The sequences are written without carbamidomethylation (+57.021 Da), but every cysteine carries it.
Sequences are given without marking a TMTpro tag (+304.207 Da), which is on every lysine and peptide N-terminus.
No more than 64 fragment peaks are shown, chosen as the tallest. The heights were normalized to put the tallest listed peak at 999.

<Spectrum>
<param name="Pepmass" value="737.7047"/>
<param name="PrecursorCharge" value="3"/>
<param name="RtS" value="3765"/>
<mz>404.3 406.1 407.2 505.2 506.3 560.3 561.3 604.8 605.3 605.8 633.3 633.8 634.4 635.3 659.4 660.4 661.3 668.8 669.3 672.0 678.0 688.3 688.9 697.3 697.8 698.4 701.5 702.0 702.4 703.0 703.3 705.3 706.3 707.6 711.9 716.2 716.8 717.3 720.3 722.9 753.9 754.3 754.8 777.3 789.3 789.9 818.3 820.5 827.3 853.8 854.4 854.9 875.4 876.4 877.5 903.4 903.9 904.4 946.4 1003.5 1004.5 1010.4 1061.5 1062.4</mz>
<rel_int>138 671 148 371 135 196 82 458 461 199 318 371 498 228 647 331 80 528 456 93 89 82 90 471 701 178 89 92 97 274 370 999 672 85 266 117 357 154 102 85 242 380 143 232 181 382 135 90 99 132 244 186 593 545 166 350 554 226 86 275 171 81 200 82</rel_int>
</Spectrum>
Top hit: VGVVGCGQM[Oxidation]GAGIAEVCAR (prob. 0.99)
Modified residues: oxidation on M9 | Molecular formula: C84[13C]7H156N26[15N]2O29S3 | Calculated mass: 2210.0931 Da | Error: -0.4 ppm | Intensity explained: 54% | Cleavages seen: 12 of 18 | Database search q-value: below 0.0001
Assignments:
| m/z | ion |
|---|---|
| 404.3 | b_1 |
| 406.1 | y_3 |
| 407.2 | y_3 isotope |
| 505.2 | y_4 |
| 506.3 | y_4 isotope |
| 560.3 | b_3 |
| 561.3 | b_3 isotope |
| 605.3 | b_9 2+ |
| 633.3 | b_10 2+ |
| 634.4 | y_5 |
| 635.3 | y_5 isotope |
| 659.4 | b_4 |
| 660.4 | b_4 isotope |
| 669.3 | b_11 2+ |
| 688.3 | y_6-NH3 or b_12-H2O 2+ |
| 697.8 | b_12 2+ |
| 705.3 | y_6 |
| 754.3 | b_13 2+ |
| 777.3 | y_15 2+ |
| 789.9 | b_14 2+ |
| 818.3 | y_7 |
| 853.8 | b_15 2+ |
| 875.4 | y_8 |
| 903.4 | b_16 2+ |
| 946.4 | y_9 |
| 1003.5 | y_10 |
| 1004.5 | y_10 isotope |
| 1061.5 | b_8 |
| 1062.4 | b_8 isotope |

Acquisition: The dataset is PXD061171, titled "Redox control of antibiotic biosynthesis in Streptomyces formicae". Taxon: Streptomyces formicae. Sample details: material: whole-cell biomass; medium: SFM agar; time: 5 days growth. Digestion: trypsin. Data were collected with CID fragmentation on Orbitrap Eclipse. Fragment m/z values are accurate only to about 0.5.